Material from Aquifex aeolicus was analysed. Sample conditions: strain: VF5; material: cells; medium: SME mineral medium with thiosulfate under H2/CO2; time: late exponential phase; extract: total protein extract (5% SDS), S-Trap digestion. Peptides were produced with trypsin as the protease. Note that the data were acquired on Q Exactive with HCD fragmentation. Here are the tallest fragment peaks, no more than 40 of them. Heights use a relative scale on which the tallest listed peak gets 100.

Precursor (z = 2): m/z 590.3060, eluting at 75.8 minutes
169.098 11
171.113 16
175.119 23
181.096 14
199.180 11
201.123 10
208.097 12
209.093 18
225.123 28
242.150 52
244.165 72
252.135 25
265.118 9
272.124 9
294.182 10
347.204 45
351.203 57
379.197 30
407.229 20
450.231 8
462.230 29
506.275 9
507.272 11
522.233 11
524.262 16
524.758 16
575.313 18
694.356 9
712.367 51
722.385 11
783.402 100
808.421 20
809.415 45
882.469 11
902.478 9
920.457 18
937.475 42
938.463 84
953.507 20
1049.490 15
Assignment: EPAVAGTFYPK
Reliability: near certain
Alternatives: none in contention
Modified residues: none
Explained intensity: 38%
Bond coverage: 6 of 10
Measured neutral mass: 1178.597 Da
Residues whose order the peaks leave open: E1-P2, G6-F8, P10-K11
Annotation:
| m/z | ion |
|---|---|
| 244.17 | y2+ |
| 407.23 | y3+ |
| 712.37 | y6+ |
| 783.40 | y7+ |
| 882.47 | y8+ |
| 953.51 | y9+ |
| 694.36 | y6-H2O+ |
| 209.09 | b2-H2O+ |
| 379.20 | b4-H2O+ |
| 450.23 | b5-H2O+ |
| 242.15 | internal AVA |